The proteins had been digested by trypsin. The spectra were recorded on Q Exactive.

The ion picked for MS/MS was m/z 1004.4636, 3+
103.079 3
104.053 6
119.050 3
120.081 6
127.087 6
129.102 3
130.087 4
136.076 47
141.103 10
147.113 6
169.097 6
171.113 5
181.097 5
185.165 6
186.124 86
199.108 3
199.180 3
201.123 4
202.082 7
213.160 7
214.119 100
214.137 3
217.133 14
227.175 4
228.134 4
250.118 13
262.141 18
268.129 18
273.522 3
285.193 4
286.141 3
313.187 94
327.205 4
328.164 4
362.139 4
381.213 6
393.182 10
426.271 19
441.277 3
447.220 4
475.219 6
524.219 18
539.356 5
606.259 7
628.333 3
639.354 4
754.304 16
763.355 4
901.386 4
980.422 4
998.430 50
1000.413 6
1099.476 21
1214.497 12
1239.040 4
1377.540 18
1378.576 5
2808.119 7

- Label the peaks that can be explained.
  147.113 y1+, 262.141 y2+, 393.182 y3+, 524.219 y4+, 754.304 y6+, 901.386 y7+, 998.430 y8+, 1099.476 y9+, 1214.497 y10+, 214.119 b2+, 313.187 b3+, 426.271 b4+, 539.356 b5+, 129.102 y1-H2O+, 130.087 y1-NH3+, 980.422 y8-H2O+, 186.124 a2+, 285.193 a3+, 171.113 PT-CO internal, 181.097 PT-H2O internal, 185.165 VL-CO internal, 199.108 PT internal, 199.180 LI-CO internal, 201.123 SL internal, 202.082 SN internal, 213.160 VL internal, 227.175 LI internal, 268.129 PTS-H2O internal, 286.141 PTS internal, 362.139 TEM internal, 447.220 TPFT internal, 475.219 PFTE internal, 606.259 PFTEM internal, 104.053 imm. M, 120.081 imm. F, 136.076 imm. Y

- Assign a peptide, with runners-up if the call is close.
  NVVLIDSMPTSLSNYYDTPFTEMMDK, 0.99

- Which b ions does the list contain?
  b2, b3, b4 and b5.

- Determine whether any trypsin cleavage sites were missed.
  None.

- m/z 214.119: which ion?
  The identity of the m/z 214.119 peak is b2+: the first 2 residues (NV), charge 1+.

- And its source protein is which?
  NADH oxidase (TPE_0842, S5ZYX1, Treponema pedis), residues 186 to 211.